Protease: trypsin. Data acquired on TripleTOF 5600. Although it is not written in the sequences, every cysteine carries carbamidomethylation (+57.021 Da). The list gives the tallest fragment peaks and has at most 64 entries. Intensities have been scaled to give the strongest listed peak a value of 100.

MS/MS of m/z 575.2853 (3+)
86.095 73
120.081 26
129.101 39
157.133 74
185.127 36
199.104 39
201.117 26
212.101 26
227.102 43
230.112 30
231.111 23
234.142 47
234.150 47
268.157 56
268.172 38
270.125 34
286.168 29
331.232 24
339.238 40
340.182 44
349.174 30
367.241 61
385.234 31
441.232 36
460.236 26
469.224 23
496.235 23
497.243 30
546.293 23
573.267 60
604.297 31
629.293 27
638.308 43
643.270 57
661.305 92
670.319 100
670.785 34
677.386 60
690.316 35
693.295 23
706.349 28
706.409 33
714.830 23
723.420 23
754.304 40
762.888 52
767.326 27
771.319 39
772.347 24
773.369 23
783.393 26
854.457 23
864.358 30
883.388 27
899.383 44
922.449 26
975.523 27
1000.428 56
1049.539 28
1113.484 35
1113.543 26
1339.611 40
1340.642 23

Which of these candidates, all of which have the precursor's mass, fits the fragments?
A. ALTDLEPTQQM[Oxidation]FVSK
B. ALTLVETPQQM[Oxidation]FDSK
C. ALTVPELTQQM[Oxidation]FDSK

Answer: C
Matching b and y ions: 2 for A, 7 for B and 11 for C.

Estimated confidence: very strong
Matched peaks: 234.142 is y2, 349.174 is y3, 496.235 is y4, 643.270 is y5, 771.319 is y6, 899.383 is y7, 1000.428 is y8, 1113.543 is y9, 1339.611 is y11, 670.319 is y11(2+), 185.127 is b2, 286.168 is b3, 385.234 is b4, 129.101 is y1-H2O, 754.304 is y6-NH3, 638.308 is y11-CH4SO(2+), 661.305 is y11-H2O(2+), 367.241 is b4-H2O, 706.409 is b7-H2O, 157.133 is a2, 340.182 is internal PEL, 441.232 is internal PELT, 86.095 is imm. L/I, 120.081 is imm. F